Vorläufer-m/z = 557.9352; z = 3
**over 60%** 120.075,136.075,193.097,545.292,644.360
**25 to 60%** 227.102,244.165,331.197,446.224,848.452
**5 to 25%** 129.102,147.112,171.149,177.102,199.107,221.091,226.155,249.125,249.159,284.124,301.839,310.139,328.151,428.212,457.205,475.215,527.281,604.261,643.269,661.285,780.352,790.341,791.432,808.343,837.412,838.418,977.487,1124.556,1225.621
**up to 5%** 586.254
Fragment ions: 147.112 y1 +K, 244.165 y2 +P, 331.197 y3 +S, 446.224 y4 +D, 545.292 y5 +V, 644.360 y6 +V, 791.432 y7 +F, 848.452 y8 +G, 977.487 y9 +E, 1124.556 y10 +F, 1225.621 y11 +T, 221.091 b2 +GY, 129.102 y1-H2O, 226.155 y2-H2O, 428.212 y4-H2O, 527.281 y5-H2O, 193.097 a2, 199.107 int. PE-CO, 227.102 int. PE, 249.125 int. TF, 310.139 int. PET-H2O, 328.151 int. PET, 475.215 int. PETF, 604.261 int. PETFE, 661.285 int. PETFEG, 136.075 Imm-Y
Call: GYPETFEGFVVDSPK (99%)
Formula: C78H110N16O25 | Error: +0.6 ppm | Backbone bonds with an ion: 12 of 14 | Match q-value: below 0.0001 | Organism: Sordaria macrospora

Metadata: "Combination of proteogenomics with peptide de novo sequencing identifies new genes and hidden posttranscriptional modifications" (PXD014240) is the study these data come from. Sample origin: Sordaria macrospora. Sample details: strain: R19027 (wild type); genotype: wild type; genome: PRJNA391581; material: mycelium; time: 7 days; medium: BMM liquid medium; method: trypsin digestion, pH 8. Digestion of the proteins employed trypsin.